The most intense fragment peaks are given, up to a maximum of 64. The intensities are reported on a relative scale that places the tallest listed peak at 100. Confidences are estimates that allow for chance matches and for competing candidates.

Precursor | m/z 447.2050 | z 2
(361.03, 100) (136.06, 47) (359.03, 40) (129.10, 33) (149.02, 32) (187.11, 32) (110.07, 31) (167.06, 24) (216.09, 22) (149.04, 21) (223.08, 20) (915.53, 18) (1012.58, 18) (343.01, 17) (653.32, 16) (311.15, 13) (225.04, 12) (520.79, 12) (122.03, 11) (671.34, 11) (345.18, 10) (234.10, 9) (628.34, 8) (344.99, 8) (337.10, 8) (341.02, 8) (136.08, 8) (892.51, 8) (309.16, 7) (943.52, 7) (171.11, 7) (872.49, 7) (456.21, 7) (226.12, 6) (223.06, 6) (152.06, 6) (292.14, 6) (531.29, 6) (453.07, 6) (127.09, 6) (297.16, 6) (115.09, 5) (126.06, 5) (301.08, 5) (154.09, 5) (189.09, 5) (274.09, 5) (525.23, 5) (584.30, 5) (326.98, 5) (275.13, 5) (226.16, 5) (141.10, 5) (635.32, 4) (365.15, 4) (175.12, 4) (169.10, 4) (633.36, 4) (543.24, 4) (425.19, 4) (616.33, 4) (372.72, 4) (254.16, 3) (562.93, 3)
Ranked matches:
1. KPPSSSSTC [90%]
Mods: none
Formula: C35H60N10O15S
Calculated monoisotopic mass: 892.3960 Da
Matched intensity: 9%
Bond coverage: 4 of 8
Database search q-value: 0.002
Protein: Dysbindin (DTNBP1, Q96EV8)
Species: Homo sapiens
Neutral mass: 892.395 Da
Fragment ions:
122.03 → y(1)
223.08 → y(2)
226.16 → b(2)
584.30 → b(6)
653.32 → b(7)-H2O
671.34 → b(7)

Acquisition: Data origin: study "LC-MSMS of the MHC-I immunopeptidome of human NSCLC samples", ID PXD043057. The sample was obtained from Homo sapiens. Conditions of this sample: material: lung tumor tissue; clinical group: non-small cell lung carcinoma; extract: MHC class I immunoprecipitation (W6/32), eluted peptides. Digestion enzyme: none used. Instrument of acquisition: orbitrap.